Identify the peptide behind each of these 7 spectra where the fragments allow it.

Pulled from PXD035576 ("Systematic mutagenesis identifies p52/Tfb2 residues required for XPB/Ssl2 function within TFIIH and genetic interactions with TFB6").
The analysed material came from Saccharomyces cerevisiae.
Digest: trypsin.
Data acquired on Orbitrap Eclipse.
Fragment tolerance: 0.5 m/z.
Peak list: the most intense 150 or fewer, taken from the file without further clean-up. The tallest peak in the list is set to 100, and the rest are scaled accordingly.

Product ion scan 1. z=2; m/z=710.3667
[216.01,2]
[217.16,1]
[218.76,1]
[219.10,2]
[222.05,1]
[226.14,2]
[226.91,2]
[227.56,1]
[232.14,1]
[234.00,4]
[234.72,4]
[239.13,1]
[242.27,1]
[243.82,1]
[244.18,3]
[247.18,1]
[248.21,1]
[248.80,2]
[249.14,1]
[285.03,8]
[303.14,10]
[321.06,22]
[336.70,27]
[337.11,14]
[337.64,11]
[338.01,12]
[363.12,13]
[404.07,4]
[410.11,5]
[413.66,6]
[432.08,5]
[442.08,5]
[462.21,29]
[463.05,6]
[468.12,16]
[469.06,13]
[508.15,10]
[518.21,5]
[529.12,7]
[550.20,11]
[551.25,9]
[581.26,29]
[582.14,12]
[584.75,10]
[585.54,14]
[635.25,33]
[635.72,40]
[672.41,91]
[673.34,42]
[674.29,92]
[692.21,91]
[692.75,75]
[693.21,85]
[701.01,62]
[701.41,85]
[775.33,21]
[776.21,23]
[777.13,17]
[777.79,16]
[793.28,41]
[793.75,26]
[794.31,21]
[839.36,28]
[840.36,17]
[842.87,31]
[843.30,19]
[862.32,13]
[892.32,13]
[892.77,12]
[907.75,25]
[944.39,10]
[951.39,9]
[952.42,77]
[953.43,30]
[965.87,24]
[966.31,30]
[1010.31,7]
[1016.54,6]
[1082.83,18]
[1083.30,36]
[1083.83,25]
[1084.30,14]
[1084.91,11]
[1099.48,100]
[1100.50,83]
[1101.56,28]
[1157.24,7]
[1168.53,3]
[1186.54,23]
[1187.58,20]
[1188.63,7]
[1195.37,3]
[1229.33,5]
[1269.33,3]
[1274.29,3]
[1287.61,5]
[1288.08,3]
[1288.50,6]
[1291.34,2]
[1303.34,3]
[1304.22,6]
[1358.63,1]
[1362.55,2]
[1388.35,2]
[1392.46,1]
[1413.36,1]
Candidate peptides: {"AFIHPSSVLFSTN": "99%"}
Molecular formula: C66H98N16O19
Source protein: Putative ATP-dependent RNA helicase YLR419W (YLR419W, Q06698)
Peaks accounted for:
| m/z | ion |
|---|---|
| 234.00 | y2 |
| 303.14 | y3-H2O |
| 321.06 | y3 |
| 468.12 | y4 |
| 581.26 | y5 |
| 582.14 | y5 isotope |
| 701.41 | precursor-H2O 2+ |
| 839.36 | b8 |
| 840.36 | b8 isotope |
| 951.39 | y9 |
| 952.42 | b9 |
| 953.43 | b9 isotope |
| 1099.48 | b10 |
| 1100.50 | b10 isotope |
| 1168.53 | b11-H2O |
| 1186.54 | b11 |
| 1187.58 | b11 isotope |
| 1287.61 | b12 |

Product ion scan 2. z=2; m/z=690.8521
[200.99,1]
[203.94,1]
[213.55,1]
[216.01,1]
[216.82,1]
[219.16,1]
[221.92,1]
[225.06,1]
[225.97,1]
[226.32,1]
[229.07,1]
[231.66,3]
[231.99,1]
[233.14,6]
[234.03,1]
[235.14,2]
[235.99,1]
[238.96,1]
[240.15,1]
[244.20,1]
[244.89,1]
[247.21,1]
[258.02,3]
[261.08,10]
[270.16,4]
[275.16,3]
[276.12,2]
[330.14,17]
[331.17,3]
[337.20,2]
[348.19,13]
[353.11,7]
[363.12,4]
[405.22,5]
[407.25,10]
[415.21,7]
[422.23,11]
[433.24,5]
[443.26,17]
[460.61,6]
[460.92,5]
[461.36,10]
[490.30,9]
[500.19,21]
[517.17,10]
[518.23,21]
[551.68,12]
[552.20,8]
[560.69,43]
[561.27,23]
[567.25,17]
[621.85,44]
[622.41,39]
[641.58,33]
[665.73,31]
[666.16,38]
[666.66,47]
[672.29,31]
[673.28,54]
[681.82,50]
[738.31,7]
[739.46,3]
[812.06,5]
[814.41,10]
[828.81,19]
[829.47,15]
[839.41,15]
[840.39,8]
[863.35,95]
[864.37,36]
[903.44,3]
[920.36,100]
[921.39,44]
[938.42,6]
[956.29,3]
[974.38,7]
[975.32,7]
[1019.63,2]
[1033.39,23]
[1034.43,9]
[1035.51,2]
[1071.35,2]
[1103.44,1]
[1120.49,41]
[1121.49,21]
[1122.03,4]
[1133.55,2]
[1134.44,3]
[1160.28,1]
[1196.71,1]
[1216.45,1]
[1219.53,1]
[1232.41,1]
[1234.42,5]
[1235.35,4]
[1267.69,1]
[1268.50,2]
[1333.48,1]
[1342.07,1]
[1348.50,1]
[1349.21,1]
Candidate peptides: {"IFSLGPAQCPYKG": "85%"}
Source protein: RNA polymerase II transcription factor B subunit 3 (TFB3, Q03290)
Peaks accounted for:
| m/z | ion |
|---|---|
| 233.14 | a2 |
| 261.08 | b2 |
| 330.14 | b3-H2O |
| 348.19 | b3 |
| 433.24 | a4 |
| 443.26 | b4-H2O |
| 460.61 | y9 2+ |
| 461.36 | b4 |
| 490.30 | a5 |
| 500.19 | b5-H2O |
| 517.17 | y10 2+ |
| 518.23 | b5 |
| 551.68 | y11-H2O 2+ |
| 560.69 | y11 2+ |
| 567.25 | y5 |
| 681.82 | precursor-H2O 2+ |
| 814.41 | b8 |
| 863.35 | y8 |
| 864.37 | y8 isotope |
| 903.44 | y9-NH3 |
| 920.36 | y9 |
| 921.39 | y9 isotope |
| 1033.39 | y10 |
| 1034.43 | y10 isotope |
| 1120.49 | y11 |
| 1121.49 | y11 isotope |

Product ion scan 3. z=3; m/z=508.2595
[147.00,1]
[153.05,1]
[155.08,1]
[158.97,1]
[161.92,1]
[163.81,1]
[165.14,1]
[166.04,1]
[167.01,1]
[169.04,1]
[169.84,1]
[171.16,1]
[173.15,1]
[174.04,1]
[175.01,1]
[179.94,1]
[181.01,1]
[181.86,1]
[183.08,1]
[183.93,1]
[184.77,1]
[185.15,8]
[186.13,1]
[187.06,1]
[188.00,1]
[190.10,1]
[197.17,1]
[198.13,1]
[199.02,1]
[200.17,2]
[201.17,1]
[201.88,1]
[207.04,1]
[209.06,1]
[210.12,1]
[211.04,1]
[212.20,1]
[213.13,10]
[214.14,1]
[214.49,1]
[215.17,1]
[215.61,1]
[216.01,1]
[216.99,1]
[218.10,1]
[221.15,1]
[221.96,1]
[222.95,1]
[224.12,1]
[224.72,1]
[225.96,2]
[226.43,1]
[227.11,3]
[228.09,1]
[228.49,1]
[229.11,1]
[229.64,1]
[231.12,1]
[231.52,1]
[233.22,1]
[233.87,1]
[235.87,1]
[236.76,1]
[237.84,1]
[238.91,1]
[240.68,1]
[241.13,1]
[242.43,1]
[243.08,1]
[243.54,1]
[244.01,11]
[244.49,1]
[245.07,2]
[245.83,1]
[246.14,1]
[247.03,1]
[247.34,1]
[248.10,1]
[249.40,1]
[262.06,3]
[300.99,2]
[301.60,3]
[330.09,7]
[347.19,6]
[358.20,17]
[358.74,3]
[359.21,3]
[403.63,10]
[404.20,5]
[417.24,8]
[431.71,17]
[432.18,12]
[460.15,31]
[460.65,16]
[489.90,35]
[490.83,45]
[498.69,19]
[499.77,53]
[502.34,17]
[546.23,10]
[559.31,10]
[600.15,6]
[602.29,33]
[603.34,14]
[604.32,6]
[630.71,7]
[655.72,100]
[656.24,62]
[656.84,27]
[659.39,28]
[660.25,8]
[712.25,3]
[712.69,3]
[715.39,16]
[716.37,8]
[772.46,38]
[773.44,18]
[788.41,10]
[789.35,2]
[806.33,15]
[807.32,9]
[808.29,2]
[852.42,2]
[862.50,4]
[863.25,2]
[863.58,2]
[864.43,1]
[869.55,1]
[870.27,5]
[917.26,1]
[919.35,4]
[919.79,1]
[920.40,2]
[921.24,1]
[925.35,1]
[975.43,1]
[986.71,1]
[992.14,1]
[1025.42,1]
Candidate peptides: none found

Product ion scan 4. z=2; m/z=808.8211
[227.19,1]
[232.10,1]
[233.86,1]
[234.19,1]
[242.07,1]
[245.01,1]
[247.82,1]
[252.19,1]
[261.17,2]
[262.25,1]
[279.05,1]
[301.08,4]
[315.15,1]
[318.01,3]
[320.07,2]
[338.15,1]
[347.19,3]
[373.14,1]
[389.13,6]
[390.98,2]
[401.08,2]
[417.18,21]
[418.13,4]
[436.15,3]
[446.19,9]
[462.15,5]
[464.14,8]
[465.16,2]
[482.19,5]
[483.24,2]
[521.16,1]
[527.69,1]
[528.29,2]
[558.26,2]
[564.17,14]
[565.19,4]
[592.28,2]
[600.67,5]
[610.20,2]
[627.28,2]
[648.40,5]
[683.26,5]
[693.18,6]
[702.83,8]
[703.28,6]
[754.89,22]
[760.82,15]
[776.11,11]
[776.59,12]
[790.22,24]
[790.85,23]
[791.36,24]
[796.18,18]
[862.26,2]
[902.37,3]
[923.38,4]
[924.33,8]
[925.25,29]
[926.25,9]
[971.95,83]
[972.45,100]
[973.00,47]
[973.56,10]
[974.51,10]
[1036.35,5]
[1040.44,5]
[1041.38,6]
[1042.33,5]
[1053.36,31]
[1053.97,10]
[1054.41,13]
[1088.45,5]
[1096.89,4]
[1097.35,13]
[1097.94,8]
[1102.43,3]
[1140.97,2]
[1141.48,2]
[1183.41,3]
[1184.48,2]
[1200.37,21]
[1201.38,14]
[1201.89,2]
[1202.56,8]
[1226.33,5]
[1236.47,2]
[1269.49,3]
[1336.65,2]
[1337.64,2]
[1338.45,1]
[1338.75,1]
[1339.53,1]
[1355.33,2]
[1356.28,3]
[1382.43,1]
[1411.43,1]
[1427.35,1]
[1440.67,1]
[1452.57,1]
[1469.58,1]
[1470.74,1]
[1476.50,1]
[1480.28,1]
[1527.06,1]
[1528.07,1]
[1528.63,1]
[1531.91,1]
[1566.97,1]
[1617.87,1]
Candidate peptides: {"YN[-17.0265]GVFQECCQAEDK": "35%"}
Peaks accounted for:
| m/z | ion |
|---|---|
| 301.08 | b3-NH3 |
| 318.01 | b3 |
| 389.13 | a4 |
| 390.98 | y3 |
| 417.18 | b4 |
| 418.13 | b4 isotope |
| 462.15 | y4 |
| 564.17 | b5 |
| 565.19 | b5 isotope |
| 600.67 | y10 2+ |
| 693.18 | y6 |
| 796.18 | y7 |
| 924.33 | b8 |
| 925.25 | y8 |
| 926.25 | y8 isotope |
| 1036.35 | y9-NH3 |
| 1053.36 | y9 |
| 1183.41 | y10-NH3 |
| 1184.48 | y10-NH3 isotope |
| 1200.37 | y10 |
| 1201.38 | y10 isotope |
| 1226.33 | b11 |
| 1355.33 | b12 |

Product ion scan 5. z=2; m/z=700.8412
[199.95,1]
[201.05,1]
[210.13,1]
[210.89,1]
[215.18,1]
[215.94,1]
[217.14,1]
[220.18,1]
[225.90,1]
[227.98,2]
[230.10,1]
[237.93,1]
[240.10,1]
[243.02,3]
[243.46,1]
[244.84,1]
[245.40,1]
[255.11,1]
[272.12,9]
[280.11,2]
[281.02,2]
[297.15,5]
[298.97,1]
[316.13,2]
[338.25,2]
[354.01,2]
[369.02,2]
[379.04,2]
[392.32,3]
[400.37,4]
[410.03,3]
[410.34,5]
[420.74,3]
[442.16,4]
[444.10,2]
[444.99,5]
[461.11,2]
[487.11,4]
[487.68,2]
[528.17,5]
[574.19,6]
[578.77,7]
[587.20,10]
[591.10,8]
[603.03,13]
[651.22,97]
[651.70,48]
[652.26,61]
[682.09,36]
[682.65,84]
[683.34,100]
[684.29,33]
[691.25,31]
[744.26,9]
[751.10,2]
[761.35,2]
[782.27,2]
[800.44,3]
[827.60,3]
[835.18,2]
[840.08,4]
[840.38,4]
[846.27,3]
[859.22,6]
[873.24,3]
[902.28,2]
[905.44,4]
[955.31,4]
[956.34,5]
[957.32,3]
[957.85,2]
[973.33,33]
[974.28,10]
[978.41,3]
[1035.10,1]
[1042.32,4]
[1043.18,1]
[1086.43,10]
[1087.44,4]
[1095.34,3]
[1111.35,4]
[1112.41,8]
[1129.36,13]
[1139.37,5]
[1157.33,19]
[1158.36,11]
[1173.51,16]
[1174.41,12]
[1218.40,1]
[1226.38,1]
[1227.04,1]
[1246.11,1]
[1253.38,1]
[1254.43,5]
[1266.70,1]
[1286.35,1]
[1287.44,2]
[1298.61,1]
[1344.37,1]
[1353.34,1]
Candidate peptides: {"NLSINDSEQQPR": "90%"}
Molecular formula: C56H93N19O23
Source protein: Single-stranded nucleic acid-binding protein (SBP1, P10080)
Peaks accounted for:
| m/z | ion |
|---|---|
| 227.98 | b2 |
| 272.12 | y2 |
| 297.15 | b3-H2O |
| 487.11 | y8 2+ |
| 528.17 | y4 |
| 587.20 | y10 2+ |
| 744.26 | y6 or b7 |
| 859.22 | y7 |
| 873.24 | b8 |
| 955.31 | y8-H2O |
| 956.34 | y8-NH3 |
| 957.32 | y8-NH3 isotope |
| 973.33 | y8 |
| 974.28 | y8 isotope |
| 1086.43 | y9 |
| 1087.44 | y9 isotope |
| 1111.35 | b10-H2O |
| 1112.41 | b10-NH3 |
| 1129.36 | b10 |
| 1173.51 | y10 |
| 1174.41 | y10 isotope |

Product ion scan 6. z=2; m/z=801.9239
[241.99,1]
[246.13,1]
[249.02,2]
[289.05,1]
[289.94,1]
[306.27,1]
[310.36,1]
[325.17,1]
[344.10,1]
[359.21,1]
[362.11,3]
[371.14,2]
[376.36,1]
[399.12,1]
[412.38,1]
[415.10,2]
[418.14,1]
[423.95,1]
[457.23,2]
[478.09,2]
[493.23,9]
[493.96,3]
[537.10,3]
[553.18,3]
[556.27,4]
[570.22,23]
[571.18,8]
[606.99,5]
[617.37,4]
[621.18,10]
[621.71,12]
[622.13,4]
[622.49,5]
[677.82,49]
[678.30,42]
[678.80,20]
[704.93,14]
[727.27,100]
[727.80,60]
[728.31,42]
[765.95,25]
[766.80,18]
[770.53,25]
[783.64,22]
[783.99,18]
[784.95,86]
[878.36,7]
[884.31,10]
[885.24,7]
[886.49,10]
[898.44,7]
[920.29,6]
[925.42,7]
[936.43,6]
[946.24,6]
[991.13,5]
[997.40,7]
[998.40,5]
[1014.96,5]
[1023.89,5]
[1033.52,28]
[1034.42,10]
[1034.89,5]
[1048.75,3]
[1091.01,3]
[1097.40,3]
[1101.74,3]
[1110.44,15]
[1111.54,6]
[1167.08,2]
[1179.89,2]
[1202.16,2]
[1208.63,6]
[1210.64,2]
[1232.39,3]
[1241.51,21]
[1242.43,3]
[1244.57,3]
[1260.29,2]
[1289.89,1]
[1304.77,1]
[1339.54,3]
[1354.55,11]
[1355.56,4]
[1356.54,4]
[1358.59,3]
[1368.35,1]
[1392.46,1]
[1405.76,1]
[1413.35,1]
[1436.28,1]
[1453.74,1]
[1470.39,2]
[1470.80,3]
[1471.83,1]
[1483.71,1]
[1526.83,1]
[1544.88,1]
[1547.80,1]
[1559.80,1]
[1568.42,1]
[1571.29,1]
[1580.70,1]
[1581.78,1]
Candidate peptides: {"MNPQVSNIIIMLVM": "90%"}
Molecular formula: C70H123N17O19S3
Source protein: SRP-independent targeting protein 3 (PHO88, P38264)
Peaks accounted for:
| m/z | ion |
|---|---|
| 362.11 | y3 |
| 493.23 | y4 |
| 553.18 | b5-NH3 |
| 570.22 | b5 |
| 571.18 | b5 isotope |
| 884.31 | b8 |
| 885.24 | b8 isotope |
| 997.40 | b9 |
| 998.40 | b9 isotope |
| 1033.52 | y9 |
| 1034.42 | y9 isotope |
| 1110.44 | b10 |
| 1111.54 | b10 isotope |
| 1241.51 | b11 |
| 1242.43 | b11 isotope |
| 1339.54 | y12-H2O |
| 1354.55 | b12 |
| 1355.56 | b12 isotope |

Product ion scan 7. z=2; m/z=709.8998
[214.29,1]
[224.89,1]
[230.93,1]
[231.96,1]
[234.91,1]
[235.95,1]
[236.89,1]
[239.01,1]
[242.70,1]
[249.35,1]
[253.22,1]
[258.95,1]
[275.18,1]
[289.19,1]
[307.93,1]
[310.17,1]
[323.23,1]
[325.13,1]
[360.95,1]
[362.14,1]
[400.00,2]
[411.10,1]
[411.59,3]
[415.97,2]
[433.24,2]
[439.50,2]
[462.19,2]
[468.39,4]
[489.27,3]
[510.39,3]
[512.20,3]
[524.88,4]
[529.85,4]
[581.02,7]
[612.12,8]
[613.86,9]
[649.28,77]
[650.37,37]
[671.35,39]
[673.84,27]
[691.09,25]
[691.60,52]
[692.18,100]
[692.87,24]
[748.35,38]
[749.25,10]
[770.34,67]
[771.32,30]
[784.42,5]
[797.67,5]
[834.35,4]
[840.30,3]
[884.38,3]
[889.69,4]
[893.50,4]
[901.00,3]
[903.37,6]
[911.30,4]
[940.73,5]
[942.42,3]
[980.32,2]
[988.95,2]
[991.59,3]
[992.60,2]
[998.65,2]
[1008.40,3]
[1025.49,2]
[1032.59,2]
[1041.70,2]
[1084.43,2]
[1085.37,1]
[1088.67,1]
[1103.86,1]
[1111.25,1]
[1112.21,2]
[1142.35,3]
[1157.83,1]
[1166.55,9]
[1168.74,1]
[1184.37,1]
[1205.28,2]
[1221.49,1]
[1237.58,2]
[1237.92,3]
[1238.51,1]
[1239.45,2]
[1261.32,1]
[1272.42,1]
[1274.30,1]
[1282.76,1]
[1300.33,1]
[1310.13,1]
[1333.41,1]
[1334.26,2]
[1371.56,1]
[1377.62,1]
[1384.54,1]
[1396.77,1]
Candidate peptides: no peptide assigned